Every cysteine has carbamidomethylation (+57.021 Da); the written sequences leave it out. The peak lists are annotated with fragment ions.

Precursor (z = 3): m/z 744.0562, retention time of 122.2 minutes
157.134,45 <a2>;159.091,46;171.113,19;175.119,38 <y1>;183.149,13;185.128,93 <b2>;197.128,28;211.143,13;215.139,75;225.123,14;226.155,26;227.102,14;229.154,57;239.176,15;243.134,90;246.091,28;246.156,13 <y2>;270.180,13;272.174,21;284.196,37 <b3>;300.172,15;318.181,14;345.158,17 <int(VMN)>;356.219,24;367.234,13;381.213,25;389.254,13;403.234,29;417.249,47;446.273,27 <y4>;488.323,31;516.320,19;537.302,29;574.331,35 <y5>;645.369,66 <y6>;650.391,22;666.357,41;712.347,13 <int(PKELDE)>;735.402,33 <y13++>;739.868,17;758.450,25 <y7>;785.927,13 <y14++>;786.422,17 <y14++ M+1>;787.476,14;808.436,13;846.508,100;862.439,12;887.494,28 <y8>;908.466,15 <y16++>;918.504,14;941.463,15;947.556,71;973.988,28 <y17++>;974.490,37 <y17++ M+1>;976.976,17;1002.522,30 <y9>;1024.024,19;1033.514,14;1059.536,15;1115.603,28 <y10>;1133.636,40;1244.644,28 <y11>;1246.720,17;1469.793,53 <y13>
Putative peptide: LAVMNMTPKELDELAQTVAR
Estimated probability: 99%
Other contenders: none
Modifications: none | Chemical formula: C95H164N26O31S2 | Explained intensity: 38% | From protein: Transcriptional regulator, GntR family (SPO1553, Q5LT61) | Precursor neutral mass: 2229.147 Da

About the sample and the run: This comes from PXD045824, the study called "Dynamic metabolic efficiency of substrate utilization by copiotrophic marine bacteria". The study covers Alteromonas macleodii and Ruegeria pomeroyi DSS-3. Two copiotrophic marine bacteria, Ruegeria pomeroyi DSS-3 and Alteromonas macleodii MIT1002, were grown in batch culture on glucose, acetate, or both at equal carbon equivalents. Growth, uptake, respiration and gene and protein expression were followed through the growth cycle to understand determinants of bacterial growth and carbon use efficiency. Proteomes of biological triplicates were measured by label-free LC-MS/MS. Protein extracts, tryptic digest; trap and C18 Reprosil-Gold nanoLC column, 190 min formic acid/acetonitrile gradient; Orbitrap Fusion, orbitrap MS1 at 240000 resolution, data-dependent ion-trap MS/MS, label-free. Sample conditions: strain: DSS-3; material: cells; medium: glucose + acetate. The protease here was trypsin. Which instrument? Orbitrap Fusion.